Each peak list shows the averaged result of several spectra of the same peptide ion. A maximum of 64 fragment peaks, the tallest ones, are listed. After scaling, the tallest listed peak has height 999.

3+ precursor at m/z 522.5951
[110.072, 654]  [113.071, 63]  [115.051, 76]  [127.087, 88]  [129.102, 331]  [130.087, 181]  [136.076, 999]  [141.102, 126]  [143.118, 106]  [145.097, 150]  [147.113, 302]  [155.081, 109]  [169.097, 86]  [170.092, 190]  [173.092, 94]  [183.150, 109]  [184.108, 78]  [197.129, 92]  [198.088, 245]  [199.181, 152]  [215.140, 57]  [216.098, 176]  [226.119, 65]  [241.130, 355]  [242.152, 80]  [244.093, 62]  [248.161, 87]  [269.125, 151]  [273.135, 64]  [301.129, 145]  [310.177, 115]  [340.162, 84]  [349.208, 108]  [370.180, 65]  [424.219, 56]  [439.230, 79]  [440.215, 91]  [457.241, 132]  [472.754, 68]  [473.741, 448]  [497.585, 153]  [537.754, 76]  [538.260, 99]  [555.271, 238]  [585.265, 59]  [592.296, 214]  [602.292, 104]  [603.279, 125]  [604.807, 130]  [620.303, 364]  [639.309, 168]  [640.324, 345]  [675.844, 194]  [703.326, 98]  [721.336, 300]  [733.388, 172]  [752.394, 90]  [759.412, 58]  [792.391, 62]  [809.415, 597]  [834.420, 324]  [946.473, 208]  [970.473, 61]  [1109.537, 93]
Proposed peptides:
1) GGTAAVYHGLTNNYK	0.99
Formula: C69H104N20O22
Share of listed intensity explained: 69%
Order not fixed by the main ion series: none
Assigned peaks:
Y immonium: 136.076
H immonium: 110.072
y7+: 809.415
y8++: 473.741
b7+: 620.303
y11++: 640.324
y1-H2O+: 129.102
y1+: 147.113
b3-H2O+: 198.088
y9++: 555.271
y8+: 946.473
y12++: 675.844
y1-NH3+: 130.087
b3+: 216.098
y5+: 639.309
b4-H2O+: 269.125
TA-CO internal: 145.097
YH internal: 301.129
b6+: 457.241
y10++: 604.807
y2+: 310.177
TA-H2O internal: 155.081
b7-H2O+: 602.292
y4+: 538.260
TA internal: 173.092
y9+: 1109.537
LT-H2O internal: 197.129
y6+: 752.394
b5-H2O+: 340.162
AAV internal: 242.152
b6-H2O+: 439.230
b2+: 115.051
b8-H2O++: 370.180
YH-CO internal: 273.135
y7-NH3+: 792.391
LT internal: 215.140
y3+: 424.219

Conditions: The specimen is from Escherichia coli. Fragmentation: HCD.